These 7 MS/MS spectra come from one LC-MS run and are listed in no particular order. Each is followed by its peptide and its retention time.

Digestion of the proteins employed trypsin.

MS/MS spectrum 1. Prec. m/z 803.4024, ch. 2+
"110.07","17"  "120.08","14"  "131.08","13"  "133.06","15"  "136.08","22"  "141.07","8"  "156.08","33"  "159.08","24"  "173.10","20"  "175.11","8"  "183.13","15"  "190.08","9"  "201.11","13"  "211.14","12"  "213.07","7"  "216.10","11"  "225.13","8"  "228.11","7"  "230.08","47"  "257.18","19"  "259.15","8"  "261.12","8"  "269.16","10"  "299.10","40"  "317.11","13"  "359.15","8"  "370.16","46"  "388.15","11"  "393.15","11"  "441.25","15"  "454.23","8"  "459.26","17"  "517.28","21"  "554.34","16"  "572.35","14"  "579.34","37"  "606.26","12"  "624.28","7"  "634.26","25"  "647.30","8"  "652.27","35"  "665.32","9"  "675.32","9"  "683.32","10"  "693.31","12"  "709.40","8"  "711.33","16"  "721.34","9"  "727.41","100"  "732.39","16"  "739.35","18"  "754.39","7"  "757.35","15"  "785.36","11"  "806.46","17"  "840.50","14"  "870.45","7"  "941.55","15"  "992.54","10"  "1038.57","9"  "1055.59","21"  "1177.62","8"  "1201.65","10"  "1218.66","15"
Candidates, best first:
  NDSAYNTIPIFTLH | secure, 99%
Fragment assignments:
"110.07","17" [H immonium]  "120.08","14" [F immonium]  "131.08","13" [none]  "133.06","15" [none]  "136.08","22" [Y immonium]  "141.07","8" [none]  "156.08","33" [y1]  "159.08","24" [none]  "173.10","20" [none]  "175.11","8" [none]  "183.13","15" [none]  "190.08","9" [none]  "201.11","13" [none]  "211.14","12" [none]  "213.07","7" [none]  "216.10","11" [none]  "225.13","8" [none]  "228.11","7" [none]  "230.08","47" [none]  "257.18","19" [none]  "259.15","8" [none]  "261.12","8" [none]  "269.16","10" [none]  "299.10","40" [b3-H2O]  "317.11","13" [b3]  "359.15","8" [none]  "370.16","46" [none]  "388.15","11" [b4]  "393.15","11" [none]  "441.25","15" [none]  "454.23","8" [none]  "459.26","17" [internal PIFT]  "517.28","21" [y4]  "554.34","16" [none]  "572.35","14" [internal PIFTL]  "579.34","37" [none]  "606.26","12" [none]  "624.28","7" [none]  "634.26","25" [none]  "647.30","8" [none]  "652.27","35" [none]  "665.32","9" [none]  "675.32","9" [none]  "683.32","10" [none]  "693.31","12" [none]  "709.40","8" [y6-H2O]  "711.33","16" [none]  "721.34","9" [none]  "727.41","100" [y6]  "732.39","16" [none]  "739.35","18" [none]  "754.39","7" [none]  "757.35","15" [none]  "785.36","11" [none]  "806.46","17" [none]  "840.50","14" [y7]  "870.45","7" [none]  "941.55","15" [y8]  "992.54","10" [none]  "1038.57","9" [y9-NH3]  "1055.59","21" [y9]  "1177.62","8" [none]  "1201.65","10" [none]  "1218.66","15" [y10]
Eluted at 60.3 min

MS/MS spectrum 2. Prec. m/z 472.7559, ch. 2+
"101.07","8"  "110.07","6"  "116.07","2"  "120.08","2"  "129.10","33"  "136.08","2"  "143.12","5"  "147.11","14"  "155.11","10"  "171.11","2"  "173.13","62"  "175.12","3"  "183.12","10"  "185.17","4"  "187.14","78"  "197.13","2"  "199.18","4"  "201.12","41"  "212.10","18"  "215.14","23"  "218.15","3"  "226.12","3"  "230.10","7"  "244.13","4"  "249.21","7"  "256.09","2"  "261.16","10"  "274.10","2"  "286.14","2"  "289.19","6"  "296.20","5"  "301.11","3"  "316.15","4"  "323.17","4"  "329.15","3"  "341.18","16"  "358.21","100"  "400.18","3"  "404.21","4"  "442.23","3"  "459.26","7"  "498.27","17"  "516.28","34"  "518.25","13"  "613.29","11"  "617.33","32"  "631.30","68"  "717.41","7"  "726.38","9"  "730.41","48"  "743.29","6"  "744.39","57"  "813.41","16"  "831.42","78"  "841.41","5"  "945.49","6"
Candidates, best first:
  LSLDGTPNK | secure, 99%
Fragment assignments:
"101.07","8" [none]  "110.07","6" [none]  "116.07","2" [none]  "120.08","2" [none]  "129.10","33" [y1-H2O]  "136.08","2" [none]  "143.12","5" [none]  "147.11","14" [y1]  "155.11","10" [none]  "171.11","2" [none]  "173.13","62" [a2]  "175.12","3" [none]  "183.12","10" [none]  "185.17","4" [none]  "187.14","78" [none]  "197.13","2" [none]  "199.18","4" [none]  "201.12","41" [b2]  "212.10","18" [internal PN]  "215.14","23" [none]  "218.15","3" [none]  "226.12","3" [none]  "230.10","7" [none]  "244.13","4" [y2-NH3]  "249.21","7" [none]  "256.09","2" [internal DGT-H2O]  "261.16","10" [y2]  "274.10","2" [internal DGT]  "286.14","2" [internal LDG]  "289.19","6" [none]  "296.20","5" [b3-H2O]  "301.11","3" [none]  "316.15","4" [internal SLD]  "323.17","4" [none]  "329.15","3" [none]  "341.18","16" [y3-NH3]  "358.21","100" [y3]  "400.18","3" [none]  "404.21","4" [none]  "442.23","3" [y4-NH3]  "459.26","7" [y4]  "498.27","17" [y5-H2O]  "516.28","34" [y5]  "518.25","13" [none]  "613.29","11" [y6-H2O]  "617.33","32" [none]  "631.30","68" [y6]  "717.41","7" [none]  "726.38","9" [y7-H2O]  "730.41","48" [none]  "743.29","6" [none]  "744.39","57" [y7]  "813.41","16" [y8-H2O]  "831.42","78" [y8]  "841.41","5" [none]  "945.49","6" [none]
Eluted at 9.0 min

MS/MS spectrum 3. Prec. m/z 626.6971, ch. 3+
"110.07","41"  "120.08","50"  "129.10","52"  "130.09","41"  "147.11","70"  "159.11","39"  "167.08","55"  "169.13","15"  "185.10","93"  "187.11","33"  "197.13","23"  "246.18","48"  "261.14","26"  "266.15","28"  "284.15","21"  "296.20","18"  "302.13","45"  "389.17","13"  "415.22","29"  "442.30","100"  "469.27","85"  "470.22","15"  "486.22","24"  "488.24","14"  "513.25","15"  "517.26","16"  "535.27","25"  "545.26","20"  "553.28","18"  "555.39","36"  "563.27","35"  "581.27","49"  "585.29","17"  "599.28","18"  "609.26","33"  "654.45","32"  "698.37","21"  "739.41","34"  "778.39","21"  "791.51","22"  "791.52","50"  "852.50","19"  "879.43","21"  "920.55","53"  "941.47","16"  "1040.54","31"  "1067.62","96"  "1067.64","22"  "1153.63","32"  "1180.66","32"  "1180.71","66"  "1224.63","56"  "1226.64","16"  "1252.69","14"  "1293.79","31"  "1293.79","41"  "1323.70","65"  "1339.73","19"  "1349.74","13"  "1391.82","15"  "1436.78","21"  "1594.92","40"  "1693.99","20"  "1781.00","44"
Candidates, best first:
  PSVSDVLLFEHVLPVVK | secure, 99%
Fragment assignments:
"110.07","41" [H immonium]  "120.08","50" [F immonium]  "129.10","52" [y1-H2O]  "130.09","41" [y1-NH3]  "147.11","70" [y1]  "159.11","39" [none]  "167.08","55" [b2-H2O]  "169.13","15" [none]  "185.10","93" [none]  "187.11","33" [internal SV]  "197.13","23" [internal PV]  "246.18","48" [y2]  "261.14","26" [none]  "266.15","28" [b3-H2O]  "284.15","21" [none]  "296.20","18" [internal PVV]  "302.13","45" [internal VSD]  "389.17","13" [internal SVSD]  "415.22","29" [internal SDVL]  "442.30","100" [y4]  "469.27","85" [none]  "470.22","15" [none]  "486.22","24" [b5]  "488.24","14" [none]  "513.25","15" [none]  "517.26","16" [none]  "535.27","25" [none]  "545.26","20" [none]  "553.28","18" [none]  "555.39","36" [none]  "563.27","35" [none]  "581.27","49" [none]  "585.29","17" [b6]  "599.28","18" [none]  "609.26","33" [none]  "654.45","32" [y6]  "698.37","21" [b7]  "739.41","34" [none]  "778.39","21" [none]  "791.51","22" [none]  "791.52","50" [y7]  "852.50","19" [none]  "879.43","21" [none]  "920.55","53" [y8]  "941.47","16" [none]  "1040.54","31" [none]  "1067.62","96" [y9]  "1067.64","22" [none]  "1153.63","32" [none]  "1180.66","32" [none]  "1180.71","66" [y10]  "1224.63","56" [b11]  "1226.64","16" [none]  "1252.69","14" [none]  "1293.79","31" [none]  "1293.79","41" [y11]  "1323.70","65" [b12]  "1339.73","19" [none]  "1349.74","13" [none]  "1391.82","15" [none]  "1436.78","21" [b13]  "1594.92","40" [y14]  "1693.99","20" [y15]  "1781.00","44" [none]
Eluted at 69.0 min

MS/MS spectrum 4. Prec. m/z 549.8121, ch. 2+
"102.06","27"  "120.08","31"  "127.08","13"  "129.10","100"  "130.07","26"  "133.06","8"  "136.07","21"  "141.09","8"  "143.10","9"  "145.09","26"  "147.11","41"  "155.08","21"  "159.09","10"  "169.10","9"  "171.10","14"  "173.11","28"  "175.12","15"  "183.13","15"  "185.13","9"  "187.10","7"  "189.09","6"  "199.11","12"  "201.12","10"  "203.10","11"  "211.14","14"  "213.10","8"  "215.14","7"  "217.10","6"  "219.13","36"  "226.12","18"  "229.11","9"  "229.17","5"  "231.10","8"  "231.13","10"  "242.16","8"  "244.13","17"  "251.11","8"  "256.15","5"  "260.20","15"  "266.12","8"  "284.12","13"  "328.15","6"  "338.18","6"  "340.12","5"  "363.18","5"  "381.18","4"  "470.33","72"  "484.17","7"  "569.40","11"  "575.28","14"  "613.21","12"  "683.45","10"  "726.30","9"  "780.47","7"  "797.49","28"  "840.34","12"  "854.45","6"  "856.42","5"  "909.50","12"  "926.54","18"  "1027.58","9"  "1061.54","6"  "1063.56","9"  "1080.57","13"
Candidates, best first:
  ATENNVPLIK | secure, 99%
Fragment assignments:
"102.06","27" [E immonium]  "120.08","31" [none]  "127.08","13" [none]  "129.10","100" [none]  "130.07","26" [none]  "133.06","8" [none]  "136.07","21" [none]  "141.09","8" [none]  "143.10","9" [none]  "145.09","26" [none]  "147.11","41" [none]  "155.08","21" [b2-H2O]  "159.09","10" [none]  "169.10","9" [none]  "171.10","14" [none]  "173.11","28" [none]  "175.12","15" [none]  "183.13","15" [none]  "185.13","9" [none]  "187.10","7" [none]  "189.09","6" [none]  "199.11","12" [none]  "201.12","10" [none]  "203.10","11" [none]  "211.14","14" [none]  "213.10","8" [none]  "215.14","7" [none]  "217.10","6" [none]  "219.13","36" [none]  "226.12","18" [none]  "229.11","9" [none]  "229.17","5" [none]  "231.10","8" [none]  "231.13","10" [none]  "242.16","8" [none]  "244.13","17" [none]  "251.11","8" [none]  "256.15","5" [none]  "260.20","15" [y2]  "266.12","8" [none]  "284.12","13" [b3-H2O]  "328.15","6" [none]  "338.18","6" [none]  "340.12","5" [none]  "363.18","5" [none]  "381.18","4" [none]  "470.33","72" [y4]  "484.17","7" [none]  "569.40","11" [y5]  "575.28","14" [none]  "613.21","12" [none]  "683.45","10" [y6]  "726.30","9" [none]  "780.47","7" [y7-NH3]  "797.49","28" [y7]  "840.34","12" [none]  "854.45","6" [none]  "856.42","5" [none]  "909.50","12" [y8-NH3]  "926.54","18" [y8]  "1027.58","9" [y9]  "1061.54","6" [none]  "1063.56","9" [none]  "1080.57","13" [none]
Eluted at 16.1 min

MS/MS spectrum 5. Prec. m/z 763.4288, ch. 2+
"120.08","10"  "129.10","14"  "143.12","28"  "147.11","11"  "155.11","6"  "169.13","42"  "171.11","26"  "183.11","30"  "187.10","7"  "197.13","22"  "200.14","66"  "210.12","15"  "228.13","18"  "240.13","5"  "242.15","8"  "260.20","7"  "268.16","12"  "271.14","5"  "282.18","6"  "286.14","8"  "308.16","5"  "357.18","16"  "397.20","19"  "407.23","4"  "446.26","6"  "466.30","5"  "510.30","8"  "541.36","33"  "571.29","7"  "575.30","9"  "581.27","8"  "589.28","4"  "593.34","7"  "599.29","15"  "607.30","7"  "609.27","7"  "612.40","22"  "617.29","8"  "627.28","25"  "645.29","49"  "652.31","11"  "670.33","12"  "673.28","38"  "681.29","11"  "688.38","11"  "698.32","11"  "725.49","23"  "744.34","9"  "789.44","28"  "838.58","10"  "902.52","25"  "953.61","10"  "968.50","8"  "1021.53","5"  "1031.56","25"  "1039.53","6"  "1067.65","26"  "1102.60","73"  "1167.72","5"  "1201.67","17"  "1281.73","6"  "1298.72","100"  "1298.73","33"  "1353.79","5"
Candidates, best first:
  QVPVAELTIEDALK | secure, 99%
Fragment assignments:
"120.08","10" [none]  "129.10","14" [none]  "143.12","28" [none]  "147.11","11" [none]  "155.11","6" [none]  "169.13","42" [none]  "171.11","26" [none]  "183.11","30" [none]  "187.10","7" [none]  "197.13","22" [none]  "200.14","66" [a2]  "210.12","15" [b2-H2O]  "228.13","18" [b2]  "240.13","5" [none]  "242.15","8" [none]  "260.20","7" [y2]  "268.16","12" [none]  "271.14","5" [none]  "282.18","6" [none]  "286.14","8" [none]  "308.16","5" [b3-NH3]  "357.18","16" [none]  "397.20","19" [none]  "407.23","4" [b4-NH3]  "446.26","6" [y4]  "466.30","5" [none]  "510.30","8" [internal PVAEL]  "541.36","33" [none]  "571.29","7" [none]  "575.30","9" [y5]  "581.27","8" [none]  "589.28","4" [none]  "593.34","7" [none]  "599.29","15" [none]  "607.30","7" [none]  "609.27","7" [none]  "612.40","22" [none]  "617.29","8" [none]  "627.28","25" [none]  "645.29","49" [none]  "652.31","11" [none]  "670.33","12" [none]  "673.28","38" [none]  "681.29","11" [none]  "688.38","11" [y6]  "698.32","11" [none]  "725.49","23" [none]  "744.34","9" [none]  "789.44","28" [y7]  "838.58","10" [none]  "902.52","25" [y8]  "953.61","10" [none]  "968.50","8" [none]  "1021.53","5" [none]  "1031.56","25" [y9]  "1039.53","6" [none]  "1067.65","26" [none]  "1102.60","73" [y10]  "1167.72","5" [none]  "1201.67","17" [y11]  "1281.73","6" [none]  "1298.72","100" [y12]  "1298.73","33" [none]  "1353.79","5" [none]
Eluted at 55.9 min

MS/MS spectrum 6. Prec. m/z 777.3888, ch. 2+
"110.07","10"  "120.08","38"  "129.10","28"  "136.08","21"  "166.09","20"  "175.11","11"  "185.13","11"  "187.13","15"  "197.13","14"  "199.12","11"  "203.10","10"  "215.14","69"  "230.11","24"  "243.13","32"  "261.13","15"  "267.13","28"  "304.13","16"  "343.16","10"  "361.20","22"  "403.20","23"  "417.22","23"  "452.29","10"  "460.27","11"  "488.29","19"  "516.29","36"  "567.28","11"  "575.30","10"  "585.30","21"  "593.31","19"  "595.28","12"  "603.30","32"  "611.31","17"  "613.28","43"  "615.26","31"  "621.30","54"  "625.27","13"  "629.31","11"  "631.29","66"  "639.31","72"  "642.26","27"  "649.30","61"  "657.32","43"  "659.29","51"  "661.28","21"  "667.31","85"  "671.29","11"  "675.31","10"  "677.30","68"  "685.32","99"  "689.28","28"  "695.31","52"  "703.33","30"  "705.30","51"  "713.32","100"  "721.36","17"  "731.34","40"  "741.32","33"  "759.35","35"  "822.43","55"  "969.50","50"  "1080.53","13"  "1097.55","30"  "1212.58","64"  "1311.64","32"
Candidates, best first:
  EIVDQFTNFVWR | secure, 99%
Fragment assignments:
"110.07","10" [none]  "120.08","38" [F immonium]  "129.10","28" [none]  "136.08","21" [none]  "166.09","20" [none]  "175.11","11" [none]  "185.13","11" [none]  "187.13","15" [none]  "197.13","14" [none]  "199.12","11" [none]  "203.10","10" [none]  "215.14","69" [a2]  "230.11","24" [none]  "243.13","32" [b2]  "261.13","15" [none]  "267.13","28" [none]  "304.13","16" [none]  "343.16","10" [internal VDQ]  "361.20","22" [y2]  "403.20","23" [y6-NH3++]  "417.22","23" [none]  "452.29","10" [none]  "460.27","11" [y3]  "488.29","19" [none]  "516.29","36" [none]  "567.28","11" [b5-H2O]  "575.30","10" [none]  "585.30","21" [b5]  "593.31","19" [none]  "595.28","12" [none]  "603.30","32" [none]  "611.31","17" [none]  "613.28","43" [none]  "615.26","31" [none]  "621.30","54" [none]  "625.27","13" [none]  "629.31","11" [none]  "631.29","66" [none]  "639.31","72" [none]  "642.26","27" [none]  "649.30","61" [none]  "657.32","43" [none]  "659.29","51" [none]  "661.28","21" [none]  "667.31","85" [none]  "671.29","11" [none]  "675.31","10" [none]  "677.30","68" [none]  "685.32","99" [none]  "689.28","28" [none]  "695.31","52" [none]  "703.33","30" [none]  "705.30","51" [none]  "713.32","100" [none]  "721.36","17" [none]  "731.34","40" [none]  "741.32","33" [none]  "759.35","35" [none]  "822.43","55" [y6]  "969.50","50" [y7]  "1080.53","13" [y8-NH3]  "1097.55","30" [y8]  "1212.58","64" [y9]  "1311.64","32" [y10]
Eluted at 64.8 min

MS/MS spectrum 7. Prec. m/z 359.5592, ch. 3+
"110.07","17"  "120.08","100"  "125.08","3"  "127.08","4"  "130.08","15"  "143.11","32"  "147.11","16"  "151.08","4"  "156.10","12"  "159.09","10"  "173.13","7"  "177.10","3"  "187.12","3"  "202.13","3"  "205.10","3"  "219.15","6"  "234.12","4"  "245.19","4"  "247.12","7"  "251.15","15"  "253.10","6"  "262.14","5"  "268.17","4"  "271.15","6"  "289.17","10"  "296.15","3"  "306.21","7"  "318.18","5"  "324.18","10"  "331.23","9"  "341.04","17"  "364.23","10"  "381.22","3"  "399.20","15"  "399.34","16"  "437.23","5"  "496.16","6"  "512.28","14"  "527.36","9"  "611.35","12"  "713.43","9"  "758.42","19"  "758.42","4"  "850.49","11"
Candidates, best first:
  LIHWPVALK | secure, 99%
Fragment assignments:
"110.07","17" [H immonium]  "120.08","100" [none]  "125.08","3" [none]  "127.08","4" [none]  "130.08","15" [none]  "143.11","32" [none]  "147.11","16" [y1]  "151.08","4" [none]  "156.10","12" [none]  "159.09","10" [W immonium]  "173.13","7" [none]  "177.10","3" [none]  "187.12","3" [none]  "202.13","3" [none]  "205.10","3" [none]  "219.15","6" [none]  "234.12","4" [none]  "245.19","4" [none]  "247.12","7" [none]  "251.15","15" [none]  "253.10","6" [none]  "262.14","5" [none]  "268.17","4" [internal PVA]  "271.15","6" [none]  "289.17","10" [none]  "296.15","3" [none]  "306.21","7" [none]  "318.18","5" [none]  "324.18","10" [b5++]  "331.23","9" [y3]  "341.04","17" [none]  "364.23","10" [b3]  "381.22","3" [none]  "399.20","15" [none]  "399.34","16" [none]  "437.23","5" [internal IHW]  "496.16","6" [none]  "512.28","14" [none]  "527.36","9" [y5]  "611.35","12" [none]  "713.43","9" [y6]  "758.42","19" [none]  "758.42","4" [none]  "850.49","11" [y7]
Eluted at 41.0 min